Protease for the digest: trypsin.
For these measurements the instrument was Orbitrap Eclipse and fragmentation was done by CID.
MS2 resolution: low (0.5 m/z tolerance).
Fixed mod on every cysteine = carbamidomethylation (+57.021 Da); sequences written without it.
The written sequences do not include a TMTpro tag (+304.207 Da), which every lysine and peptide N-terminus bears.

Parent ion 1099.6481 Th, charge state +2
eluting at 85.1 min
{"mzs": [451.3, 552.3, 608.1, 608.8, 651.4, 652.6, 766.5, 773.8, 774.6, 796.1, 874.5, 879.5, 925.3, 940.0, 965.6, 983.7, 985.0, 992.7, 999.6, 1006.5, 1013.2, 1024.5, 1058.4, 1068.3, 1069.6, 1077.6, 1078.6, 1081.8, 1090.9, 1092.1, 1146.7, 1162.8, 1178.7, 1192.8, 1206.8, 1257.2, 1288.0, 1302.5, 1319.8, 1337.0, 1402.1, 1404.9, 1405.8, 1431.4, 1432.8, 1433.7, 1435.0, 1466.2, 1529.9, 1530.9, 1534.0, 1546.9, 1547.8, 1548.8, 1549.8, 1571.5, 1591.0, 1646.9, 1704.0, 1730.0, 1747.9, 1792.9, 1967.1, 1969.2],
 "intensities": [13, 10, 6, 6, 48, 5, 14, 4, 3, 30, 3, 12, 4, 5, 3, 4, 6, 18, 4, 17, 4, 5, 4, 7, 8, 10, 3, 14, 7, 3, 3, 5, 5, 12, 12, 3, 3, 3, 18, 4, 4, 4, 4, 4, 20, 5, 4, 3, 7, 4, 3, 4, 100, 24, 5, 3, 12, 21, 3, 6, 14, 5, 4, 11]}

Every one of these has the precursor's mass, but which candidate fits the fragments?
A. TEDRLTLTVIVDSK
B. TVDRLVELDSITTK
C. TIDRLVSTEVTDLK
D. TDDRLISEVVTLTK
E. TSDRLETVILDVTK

Answer: E
How many b and y ions does each candidate match? 8 for A, 10 for B, 6 for C, 9 for D and 22 for E.

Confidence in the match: 99%
Peak assignments: b11 = 1547.8, y3 = 651.4, y11++ = 796.1, b11 isotope = 1548.8, b12 = 1646.9, b10 = 1432.8, b9 = 1319.8, y6 = 992.7, b6 = 1006.5, b13 = 1747.9, y4 = 766.5, y1 = 451.3, y8 = 1192.8, y11 = 1591.0, y5 = 879.5, b8 = 1206.8, y2 = 552.3, b11-H2O = 1529.9, prec-H2O++ = 1090.9, b13-H2O = 1730.0, a8 = 1178.7, b10 isotope = 1433.7, y3 isotope = 652.6, y13 = 1792.9, a10 = 1404.9, b13++ = 874.5